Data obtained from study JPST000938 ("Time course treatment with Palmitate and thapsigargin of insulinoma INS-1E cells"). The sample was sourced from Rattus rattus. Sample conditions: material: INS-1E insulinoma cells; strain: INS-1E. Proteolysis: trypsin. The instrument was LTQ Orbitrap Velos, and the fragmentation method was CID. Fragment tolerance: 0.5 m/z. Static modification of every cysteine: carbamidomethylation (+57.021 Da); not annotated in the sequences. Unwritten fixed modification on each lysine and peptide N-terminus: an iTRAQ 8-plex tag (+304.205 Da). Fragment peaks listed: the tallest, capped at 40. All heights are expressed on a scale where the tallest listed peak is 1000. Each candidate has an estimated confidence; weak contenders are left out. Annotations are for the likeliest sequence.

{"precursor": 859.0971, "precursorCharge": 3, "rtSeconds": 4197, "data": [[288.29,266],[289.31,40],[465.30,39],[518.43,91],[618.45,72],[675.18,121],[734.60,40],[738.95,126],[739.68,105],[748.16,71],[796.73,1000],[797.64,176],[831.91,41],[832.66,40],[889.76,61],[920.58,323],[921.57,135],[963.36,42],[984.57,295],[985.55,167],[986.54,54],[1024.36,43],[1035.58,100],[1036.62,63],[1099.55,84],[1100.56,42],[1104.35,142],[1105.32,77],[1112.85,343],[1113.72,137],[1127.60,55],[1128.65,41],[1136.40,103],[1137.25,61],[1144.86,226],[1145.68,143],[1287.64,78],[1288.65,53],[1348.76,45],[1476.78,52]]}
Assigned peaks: {"b11^2+": 796.73, "b5": 920.58, "y8": 984.57, "y2": 288.29, "b17^2+": 1144.86, "y8 iso1": 985.55, "b5 iso1": 921.57, "b10^2+": 738.95, "b9^2+": 675.18, "b6": 1035.58, "b6^2+": 518.43, "y9": 1099.55, "b8^2+": 618.45, "b6 iso1": 1036.62, "b13^2+": 889.76, "b10": 1476.78, "b9": 1348.76, "y9 iso1": 1100.56, "b1": 465.30}
Candidate peptides:
1) CSVIRDSLLQDGEFTM[+15.9949]DLR (prob. 0.99)
Elemental formula: C101[13C]7H179N30[15N]O37S2
Monoisotopic mass: 2574.2725 Da
Order not shown by the fragments: S2-R5, S7-L8, G12-E13, F14-D17, L18-R19